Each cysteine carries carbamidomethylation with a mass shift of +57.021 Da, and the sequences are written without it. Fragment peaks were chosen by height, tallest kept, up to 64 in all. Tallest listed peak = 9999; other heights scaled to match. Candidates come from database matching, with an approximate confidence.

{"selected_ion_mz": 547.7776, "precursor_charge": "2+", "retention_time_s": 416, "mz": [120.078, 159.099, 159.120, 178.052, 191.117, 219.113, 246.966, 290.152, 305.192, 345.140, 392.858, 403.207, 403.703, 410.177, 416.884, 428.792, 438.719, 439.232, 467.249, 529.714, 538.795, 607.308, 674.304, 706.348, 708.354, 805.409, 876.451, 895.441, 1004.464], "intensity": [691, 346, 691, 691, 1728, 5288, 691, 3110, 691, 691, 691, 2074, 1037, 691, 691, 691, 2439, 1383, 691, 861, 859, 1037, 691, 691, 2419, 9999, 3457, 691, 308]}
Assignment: AFAPTTSNTGK
Certainty: 0.90
Modified residues: none
Formula: C47H75N13O17
Precursor error: +0.2 ppm
Matched intensity: 70%
Cleavages seen: 4 of 10
Measured neutral mass: 1093.541 Da
Order not shown by the fragments: A1-F2, T6-K11
Fragment matches: {"120.078": "immonium F", "191.117": "a2", "219.113": "b2", "290.152": "b3", "403.207": "y8++", "438.719": "y9++", "607.308": "y6", "708.354": "y7", "805.409": "y8", "876.451": "y9"}

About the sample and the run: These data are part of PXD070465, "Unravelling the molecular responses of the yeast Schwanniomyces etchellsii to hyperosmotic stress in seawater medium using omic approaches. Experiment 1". The sample: organism: Schwanniomyces etchellsii; strain: CECT 11406; material: yeast cells. The proteins underwent trypsin digestion. MS/MS acquired on TripleTOF 6600+.